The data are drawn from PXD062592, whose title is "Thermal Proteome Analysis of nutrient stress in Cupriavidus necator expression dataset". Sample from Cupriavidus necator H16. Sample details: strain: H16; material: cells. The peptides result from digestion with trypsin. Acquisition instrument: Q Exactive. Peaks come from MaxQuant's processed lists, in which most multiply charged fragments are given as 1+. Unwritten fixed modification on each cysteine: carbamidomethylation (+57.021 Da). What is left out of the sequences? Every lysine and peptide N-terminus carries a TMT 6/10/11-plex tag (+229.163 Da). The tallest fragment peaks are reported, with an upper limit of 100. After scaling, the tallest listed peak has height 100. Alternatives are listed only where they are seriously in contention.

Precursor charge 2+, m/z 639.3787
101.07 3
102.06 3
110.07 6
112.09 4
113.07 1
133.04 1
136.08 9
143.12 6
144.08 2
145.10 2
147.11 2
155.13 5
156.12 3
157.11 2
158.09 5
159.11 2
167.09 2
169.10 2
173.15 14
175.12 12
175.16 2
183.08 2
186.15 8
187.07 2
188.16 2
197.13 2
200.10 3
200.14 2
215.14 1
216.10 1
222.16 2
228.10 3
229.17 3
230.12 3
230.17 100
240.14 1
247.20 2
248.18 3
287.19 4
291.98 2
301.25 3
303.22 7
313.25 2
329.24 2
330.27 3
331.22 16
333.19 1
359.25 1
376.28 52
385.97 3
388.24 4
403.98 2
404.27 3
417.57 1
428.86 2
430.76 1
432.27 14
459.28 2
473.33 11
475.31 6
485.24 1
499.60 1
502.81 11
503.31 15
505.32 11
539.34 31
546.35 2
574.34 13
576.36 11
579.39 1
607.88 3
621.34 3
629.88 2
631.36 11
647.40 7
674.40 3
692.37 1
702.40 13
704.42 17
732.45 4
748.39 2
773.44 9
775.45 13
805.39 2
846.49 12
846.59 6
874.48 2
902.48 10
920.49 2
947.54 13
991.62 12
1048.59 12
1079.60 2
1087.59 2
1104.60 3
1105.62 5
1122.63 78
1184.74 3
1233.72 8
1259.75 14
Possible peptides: {"TTAAGAAEK": "99%"}
Elemental formula: C49[13C]8H98N12[15N]2O18; Explained intensity: 49%; Bond coverage: 8 of 8; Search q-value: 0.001; Observed mass: 1276.743 Da
What each peak is:
376.28 y1
505.32 y2
576.36 y3
647.40 y4
704.42 y5
775.45 y6
846.49 y7
947.54 y8
331.22 b1
432.27 b2
503.31 b3
574.34 b4
631.36 b5
702.40 b6
773.44 b7
902.48 b8
359.25 y1-NH3
303.22 a1
404.27 a2
475.31 a3
546.35 a4
674.40 a6
874.48 a8
200.10 int. AAG
102.06 immonium E
230.17 whole tag